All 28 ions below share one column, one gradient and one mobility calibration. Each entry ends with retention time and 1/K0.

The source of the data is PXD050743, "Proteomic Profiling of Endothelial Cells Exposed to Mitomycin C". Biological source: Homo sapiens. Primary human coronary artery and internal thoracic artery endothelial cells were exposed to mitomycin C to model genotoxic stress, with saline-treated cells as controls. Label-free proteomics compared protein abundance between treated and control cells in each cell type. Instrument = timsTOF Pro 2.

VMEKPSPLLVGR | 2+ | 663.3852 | 23.9 min | 0.983
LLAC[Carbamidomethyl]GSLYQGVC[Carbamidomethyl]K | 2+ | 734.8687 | 29.1 min | 1.023
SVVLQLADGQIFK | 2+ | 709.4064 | 51.6 min | 1.010
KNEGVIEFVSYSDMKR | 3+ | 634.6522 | 32.0 min | 0.895
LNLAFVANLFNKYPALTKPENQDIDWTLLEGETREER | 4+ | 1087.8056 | 60.9 min | 1.257
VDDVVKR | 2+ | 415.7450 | 6.9 min | 0.783
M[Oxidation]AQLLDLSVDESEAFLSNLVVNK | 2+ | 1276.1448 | 62.9 min | 1.364
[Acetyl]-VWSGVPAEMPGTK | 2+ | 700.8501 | 32.9 min | 0.977
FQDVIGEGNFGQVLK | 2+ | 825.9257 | 46.5 min | 1.077
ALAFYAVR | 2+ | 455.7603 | 31.8 min | 0.828
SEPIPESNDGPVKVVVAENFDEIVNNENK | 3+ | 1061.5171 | 50.6 min | 1.073
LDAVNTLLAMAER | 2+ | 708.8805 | 57.5 min | 0.986
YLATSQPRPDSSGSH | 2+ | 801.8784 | 9.4 min | 1.023
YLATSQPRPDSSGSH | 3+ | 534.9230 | 9.4 min | 0.820
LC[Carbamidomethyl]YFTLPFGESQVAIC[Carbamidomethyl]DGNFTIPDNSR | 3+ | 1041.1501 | 60.8 min | 1.238
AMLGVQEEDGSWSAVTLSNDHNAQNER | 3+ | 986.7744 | 38.3 min | 1.157
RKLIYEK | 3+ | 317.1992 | 7.5 min | 0.687
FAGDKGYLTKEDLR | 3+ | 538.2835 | 17.6 min | 0.852
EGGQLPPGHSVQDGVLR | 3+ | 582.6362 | 20.0 min | 0.821
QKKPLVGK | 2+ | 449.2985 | 5.4 min | 0.829
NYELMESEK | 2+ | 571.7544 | 17.0 min | 0.890
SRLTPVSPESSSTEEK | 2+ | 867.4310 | 12.3 min | 1.071
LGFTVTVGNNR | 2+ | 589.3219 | 30.6 min | 0.898
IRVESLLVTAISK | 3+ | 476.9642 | 46.1 min | 0.802
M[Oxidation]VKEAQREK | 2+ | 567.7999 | 9.1 min | 0.898
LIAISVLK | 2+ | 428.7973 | 41.1 min | 0.805
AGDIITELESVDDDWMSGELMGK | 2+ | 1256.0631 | 62.4 min | 1.306
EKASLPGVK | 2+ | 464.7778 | 11.5 min | 0.815